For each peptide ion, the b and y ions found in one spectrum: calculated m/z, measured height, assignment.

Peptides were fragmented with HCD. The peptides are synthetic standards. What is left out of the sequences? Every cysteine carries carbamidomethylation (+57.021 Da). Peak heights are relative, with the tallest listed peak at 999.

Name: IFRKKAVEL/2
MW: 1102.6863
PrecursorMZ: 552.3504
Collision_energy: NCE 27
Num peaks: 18
132.102 33 y1
261.145 84 y2
337.229 26 b5++
360.213 18 y3
372.748 28 b6++
417.261 34 b3
422.274 335 y7++
422.282 335 b7++
486.803 999 b8++
495.808 492 y8++
545.356 37 b4
559.345 29 y5
673.451 95 b5
744.488 107 b6
843.541 315 y7
843.556 315 b7
972.599 23 b8
990.609 38 y8

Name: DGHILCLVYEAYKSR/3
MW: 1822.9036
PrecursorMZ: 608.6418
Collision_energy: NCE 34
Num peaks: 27
175.119 225 y1
212.103 19 b4++
262.151 112 y2
277.158 92 y4++
310.115 454 b3
312.677 87 y5++
348.660 159 b6++
377.198 41 y6++
390.246 176 y3
405.202 59 b7++
423.199 260 b4
454.737 21 b8++
458.730 161 y7++
536.283 269 b5
553.309 337 y4
624.346 641 y5
644.821 63 y10++
696.313 541 b6
701.363 52 y11++
753.389 623 y6
757.905 22 y12++
809.397 490 b7
908.466 292 b8
916.452 999 y7
1015.521 208 y8
1128.605 72 y9
1288.635 30 y10

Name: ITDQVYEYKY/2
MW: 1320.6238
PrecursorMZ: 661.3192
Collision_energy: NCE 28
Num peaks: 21
182.081 189 y1
215.139 999 b2
310.176 836 y2
330.166 147 b3
383.176 14 y5++
458.225 356 b4
473.239 659 y3
496.740 32 y7++
554.253 13 y8++
557.293 221 b5
570.782 9 b9++
602.282 367 y4
604.777 43 y9++
720.356 62 b6
765.345 882 y5
849.399 72 b7
864.414 361 y6
992.472 221 y7
1012.462 41 b8
1107.499 904 y8
1208.547 794 y9

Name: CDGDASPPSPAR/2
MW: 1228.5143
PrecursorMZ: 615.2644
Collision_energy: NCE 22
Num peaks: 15
175.119 16 y1
276.065 120 b2
333.086 17 b3
343.209 86 y3
448.113 140 b4
519.150 161 b5
527.294 65 y5
606.182 267 b6
624.346 999 y6
703.235 16 b7
711.378 343 y7
782.416 176 y8
887.320 26 b9
897.442 19 y9
954.464 136 y10

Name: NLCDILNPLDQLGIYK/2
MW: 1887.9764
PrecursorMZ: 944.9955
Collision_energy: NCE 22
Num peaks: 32
147.113 51 y1
228.134 82 b2
310.176 310 y2
388.165 105 b3
423.260 53 y3
480.282 192 y4
503.192 222 b4
580.819 4 y10++
593.366 65 y5
616.276 469 b5
693.903 4 y12++
721.424 86 y6
729.360 395 b6
831.432 266 y14++
836.451 101 y7
843.403 331 b7
887.974 37 y15++
940.456 15 b8
949.535 28 y8
1046.588 999 y9
1053.540 33 b9
1160.631 759 y10
1168.567 33 b10
1273.715 478 y11
1296.625 24 b11
1386.799 75 y12
1409.709 65 b12
1466.731 26 b13
1501.826 130 y13
1579.815 103 b14
1661.857 78 y14
1742.878 26 b15

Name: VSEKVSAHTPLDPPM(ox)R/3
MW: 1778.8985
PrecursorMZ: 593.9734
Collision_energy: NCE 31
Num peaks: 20
175.119 72 y1
187.108 62 b2
419.725 243 b8++
421.215 194 y7++
444.245 46 b4
470.248 232 b9++
471.739 80 y8++
516.260 999 y4
543.314 54 b5
631.287 75 y5
632.830 181 b12++
701.383 77 b7
744.371 20 y6
797.406 24 y14++
803.401 60 b15++
838.442 64 b8
840.922 20 y15++
841.424 295 y7
939.489 143 b9
942.471 24 y8

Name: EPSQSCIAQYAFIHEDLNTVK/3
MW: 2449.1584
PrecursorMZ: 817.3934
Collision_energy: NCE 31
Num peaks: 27
147.113 255 y1
227.103 73 b2
246.181 112 y2
347.229 125 y3
461.272 158 y4
478.246 336 y8++
534.788 140 y9++
574.356 210 y5
608.322 183 y10++
643.841 215 y11++
689.383 239 y6
725.372 333 y12++
789.402 296 y13++
818.425 310 y7
824.920 904 y14++
881.462 300 y15++
955.484 999 y8
961.477 398 y16++
1001.436 60 b9
1004.993 552 y17++
1068.568 340 y9
1112.539 220 y19++
1215.637 460 y10
1286.674 378 y11
1449.737 316 y12
1577.796 64 y13
1648.833 147 y14

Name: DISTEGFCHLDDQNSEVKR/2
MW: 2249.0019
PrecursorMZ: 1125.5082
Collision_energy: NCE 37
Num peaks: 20
175.119 999 y1
229.118 495 b2
303.214 307 y2
316.150 103 b3
402.282 255 y3
531.325 116 y4
618.357 218 y5
670.831 125 y11++
732.400 186 y6
750.847 106 y12++
852.892 142 y14++
860.458 955 y7
975.485 797 y8
1011.453 83 y17++
1047.420 144 b9
1090.512 892 y9
1203.596 849 y10
1340.655 639 y11
1500.686 298 y12
1704.776 128 y14

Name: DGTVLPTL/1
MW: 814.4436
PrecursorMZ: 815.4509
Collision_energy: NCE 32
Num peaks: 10
132.102 5 y1
173.056 6 b2
233.150 175 y2
274.103 339 b3
330.202 999 y3
373.172 289 b4
443.286 190 y4
486.256 57 b5
583.309 11 b6
684.356 5 b7

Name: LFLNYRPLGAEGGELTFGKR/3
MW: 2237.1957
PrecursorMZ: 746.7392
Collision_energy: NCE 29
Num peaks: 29
175.119 100 y1
261.160 475 b2
360.235 45 y3
361.221 31 y6++
374.244 48 b3
425.743 25 y7++
454.253 45 y8++
482.764 76 y9++
507.304 106 y4
547.285 114 y10++
608.352 244 y5
651.350 29 b5
716.383 36 y14++
721.436 111 y6
759.391 42 b14++
794.434 133 y15++
807.451 64 b6
850.478 68 y7
875.965 199 y16++
907.500 96 y8
932.987 635 y17++
964.521 197 y9
989.529 999 y18++
1063.063 197 y19++
1093.564 44 y10
1145.647 37 b10
1221.622 43 y12
1274.689 55 b11
1431.759 30 y14

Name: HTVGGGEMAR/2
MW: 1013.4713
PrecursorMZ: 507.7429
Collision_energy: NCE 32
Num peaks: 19
175.119 112 y1
239.114 789 b2
246.156 11 y2
338.182 44 b3
377.197 100 y3
388.690 4 y8++
395.204 13 b4
439.213 3 y9++
452.225 6 b5
506.239 9 y4
509.247 4 b6
563.261 25 y5
620.282 101 y6
638.289 28 b7
677.304 565 y7
769.330 16 b8
776.372 999 y8
840.367 12 b9
877.420 641 y9

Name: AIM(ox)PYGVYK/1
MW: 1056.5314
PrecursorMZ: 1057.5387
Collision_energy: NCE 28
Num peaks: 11
185.128 70 b2
310.176 61 y2
332.164 218 b3
466.266 218 y4
592.280 54 b5
629.329 46 y5
649.301 112 b6
726.382 999 y6
748.370 277 b7
873.417 153 y7
911.433 86 b8

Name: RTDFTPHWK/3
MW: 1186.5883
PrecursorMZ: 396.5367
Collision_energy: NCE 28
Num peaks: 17
147.113 49 y1
235.629 21 y3++
258.156 20 b2
284.156 263 y4++
311.153 35 b5++
333.192 294 y2
334.679 15 y5++
373.183 999 b3
408.214 9 y6++
428.209 37 b7++
470.251 225 y3
520.251 816 b4
521.249 194 b8++
567.304 594 y4
621.299 173 b5
668.352 26 y5
855.411 11 b7